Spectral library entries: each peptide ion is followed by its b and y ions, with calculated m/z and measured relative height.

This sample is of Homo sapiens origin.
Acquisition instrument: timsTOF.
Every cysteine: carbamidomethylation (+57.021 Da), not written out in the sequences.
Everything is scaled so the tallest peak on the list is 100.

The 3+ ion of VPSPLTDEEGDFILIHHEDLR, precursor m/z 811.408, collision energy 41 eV
1292.711 / 6 y10
1140.505 / 29 b11
1118.548 / 46 y19++
1075.032 / 44 y18++
1073.010 / 36 b19++
1032.558 / 34 y8
1026.505 / 26 y17++
1025.479 / 21 b10
969.963 / 57 y16++
968.457 / 58 b9
919.474 / 61 y7
919.439 / 26 y15++
861.926 / 96 y14++
839.415 / 26 b8
806.390 / 59 y6
797.405 / 29 y13++
732.883 / 40 y12++
710.372 / 43 b7
704.373 / 56 y11++
669.331 / 49 y5
646.859 / 100 y10++
573.325 / 54 y9++
532.273 / 29 y4
516.783 / 18 y8++
494.297 / 79 b5
460.241 / 59 y7++
403.699 / 91 y6++
288.203 / 60 y2

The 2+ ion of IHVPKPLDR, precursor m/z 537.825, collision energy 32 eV
824.499 / 30 y7
725.430 / 100 y6
628.378 / 21 y5
500.283 / 15 y4
350.219 / 45 b3
251.150 / 40 b2

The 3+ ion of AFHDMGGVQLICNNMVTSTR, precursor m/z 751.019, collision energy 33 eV
1308.640 / 18 y11
1195.556 / 57 y10
1169.577 / 8 b11
1082.472 / 57 y9
1056.493 / 57 b10
943.409 / 54 b9
922.441 / 28 y8
844.871 / 62 b15++
815.350 / 37 b8
808.398 / 66 y7
779.350 / 71 b14++
716.282 / 8 b7
694.355 / 100 y6
563.315 / 96 y5
528.750 / 39 b10++
471.199 / 54 b4
464.246 / 79 y4
461.724 / 92 y8++
363.199 / 21 y3

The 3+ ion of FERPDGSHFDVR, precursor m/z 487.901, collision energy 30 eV
1029.475 / 31 y9
932.422 / 27 y8
817.395 / 27 y7
789.353 / 67 b7
760.374 / 33 y6
702.321 / 46 b6
673.342 / 28 y5
657.813 / 100 y11++
645.299 / 95 b5
594.757 / 84 b10++
537.244 / 52 b9++
536.283 / 61 y4
530.272 / 50 b4
515.241 / 54 y9++
463.709 / 65 b8++
433.219 / 48 b3
409.201 / 37 y7++
395.180 / 38 b7++
389.214 / 43 y3
337.174 / 41 y5++
274.187 / 80 y2

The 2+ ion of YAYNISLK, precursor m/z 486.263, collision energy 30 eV
808.456 / 57 y7
737.419 / 72 y6
574.356 / 69 y5
398.171 / 42 b3
347.229 / 100 y3

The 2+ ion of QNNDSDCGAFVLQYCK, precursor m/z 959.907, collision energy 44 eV
1447.634 / 50 y12
1360.602 / 35 y11
1321.548 / 10 b12
1208.464 / 55 b11
1085.545 / 66 y9
962.327 / 52 b9
957.486 / 86 y7
834.268 / 100 b7
810.418 / 60 y6
711.349 / 74 y5
674.238 / 58 b6
598.265 / 69 y4
472.179 / 92 b4
470.207 / 88 y3
307.143 / 73 y2

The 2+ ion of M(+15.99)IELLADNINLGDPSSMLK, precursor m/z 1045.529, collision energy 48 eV
1474.721 / 17 y14
1403.683 / 37 y13
1288.657 / 40 y12
1174.614 / 18 y11
1143.571 / 26 b10
1061.530 / 37 y10
1029.529 / 12 b9
947.487 / 44 y9
916.444 / 53 b8
834.403 / 66 y8
777.381 / 100 y7
687.375 / 55 b6
662.354 / 61 y6
616.337 / 49 b5
503.253 / 90 b4
390.169 / 68 b3

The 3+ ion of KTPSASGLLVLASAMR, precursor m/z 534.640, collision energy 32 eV
954.562 / 26 b10
860.502 / 28 y8
855.493 / 38 b9
747.418 / 64 y7
742.409 / 41 b8
714.400 / 29 b15++
648.350 / 100 y6
629.325 / 15 b7
613.361 / 17 b13++
572.304 / 42 b6
535.266 / 79 y5
534.327 / 24 b11++
485.272 / 10 b5
464.229 / 60 y4
377.197 / 37 y3
371.708 / 41 b8++
306.159 / 25 y2